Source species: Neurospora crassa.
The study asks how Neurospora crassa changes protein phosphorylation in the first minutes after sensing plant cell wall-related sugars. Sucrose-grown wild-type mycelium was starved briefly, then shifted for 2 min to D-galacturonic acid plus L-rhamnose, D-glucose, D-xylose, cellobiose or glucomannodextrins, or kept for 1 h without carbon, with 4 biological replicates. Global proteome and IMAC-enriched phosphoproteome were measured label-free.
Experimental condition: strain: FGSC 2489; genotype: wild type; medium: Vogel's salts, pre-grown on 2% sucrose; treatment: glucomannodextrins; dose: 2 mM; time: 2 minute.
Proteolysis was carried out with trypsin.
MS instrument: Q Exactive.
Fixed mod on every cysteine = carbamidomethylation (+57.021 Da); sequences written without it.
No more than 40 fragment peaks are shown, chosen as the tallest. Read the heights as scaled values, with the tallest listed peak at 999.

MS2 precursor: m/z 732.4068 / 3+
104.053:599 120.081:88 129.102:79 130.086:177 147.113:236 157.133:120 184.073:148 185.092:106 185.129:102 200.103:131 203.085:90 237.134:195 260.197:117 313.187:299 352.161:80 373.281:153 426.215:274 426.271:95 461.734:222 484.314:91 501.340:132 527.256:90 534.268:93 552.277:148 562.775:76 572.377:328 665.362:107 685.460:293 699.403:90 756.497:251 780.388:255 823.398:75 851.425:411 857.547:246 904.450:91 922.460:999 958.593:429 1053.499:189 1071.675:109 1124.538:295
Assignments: {"922.460": "b9", "104.053": "immonium M", "958.593": "y9", "851.425": "b8", "572.377": "y5", "313.187": "int IAQ", "1124.538": "b11", "685.460": "y6", "426.215": "b8++", "780.388": "b7", "756.497": "y7", "857.547": "y8", "147.113": "y1", "461.734": "b9++", "237.134": "b2", "1053.499": "b10", "130.086": "y1-NH3", "373.281": "y3", "552.277": "b5", "501.340": "y4", "200.103": "int AQ", "157.133": "int AI-CO", "260.197": "y2", "1071.675": "y10", "665.362": "b6", "185.129": "int AI", "426.271": "int IAQL", "534.268": "b5-H2O", "904.450": "b9-H2O", "484.314": "y4-NH3", "203.085": "int AM", "527.256": "b10++", "352.161": "b3", "129.102": "y1-H2O", "562.775": "b11++"}
Match: VHDSILDAAMAITTAIAQLIK (confidence 99%)
Mods: none
Formula: C97H167N25O30S
Calculated mass: 2194.2031 Da
Error: -2.1 ppm
Share of listed intensity explained: 94%
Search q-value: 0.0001
From protein: Cytoskeleton assembly control protein Sla2 (eat-2, Q7SDY1)
Location: 857-877
Organism: Neurospora crassa
Measured neutral mass: 2194.199 Da
Residues the ladder does not order: V1-H2, S4-I5